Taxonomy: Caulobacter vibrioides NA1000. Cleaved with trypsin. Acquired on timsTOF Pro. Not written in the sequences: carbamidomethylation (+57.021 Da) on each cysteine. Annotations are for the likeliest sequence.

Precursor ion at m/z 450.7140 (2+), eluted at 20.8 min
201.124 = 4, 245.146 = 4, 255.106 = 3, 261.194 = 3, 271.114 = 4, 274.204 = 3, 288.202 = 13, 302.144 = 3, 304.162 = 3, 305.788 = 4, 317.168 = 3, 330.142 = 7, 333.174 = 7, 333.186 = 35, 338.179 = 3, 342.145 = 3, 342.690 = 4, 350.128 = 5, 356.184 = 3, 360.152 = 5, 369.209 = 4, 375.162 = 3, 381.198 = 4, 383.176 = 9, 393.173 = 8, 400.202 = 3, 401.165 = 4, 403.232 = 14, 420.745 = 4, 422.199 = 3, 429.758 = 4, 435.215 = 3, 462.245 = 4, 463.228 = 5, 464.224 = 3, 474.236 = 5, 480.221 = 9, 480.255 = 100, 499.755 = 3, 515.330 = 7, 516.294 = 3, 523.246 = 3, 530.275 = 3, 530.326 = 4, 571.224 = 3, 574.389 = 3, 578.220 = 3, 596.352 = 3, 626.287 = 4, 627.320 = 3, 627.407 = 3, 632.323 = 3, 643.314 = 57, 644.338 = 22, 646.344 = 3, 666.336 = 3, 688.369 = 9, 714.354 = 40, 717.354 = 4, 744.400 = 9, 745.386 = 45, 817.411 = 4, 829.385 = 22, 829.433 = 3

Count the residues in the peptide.
Number of residues: 8.

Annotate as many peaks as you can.
333.186 y3, 480.255 y4, 643.314 y5, 714.354 y6, 829.385 y7, 462.245 y4-H2O, 463.228 y4-NH3, 626.287 y5-NH3

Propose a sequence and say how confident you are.
ADAYFASR
ID confidence: very high
Not ruled out: n/a

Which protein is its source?
Pyridoxine/pyridoxamine 5'-phosphate oxidase (pdxH, B8H292), residues 130 to 137.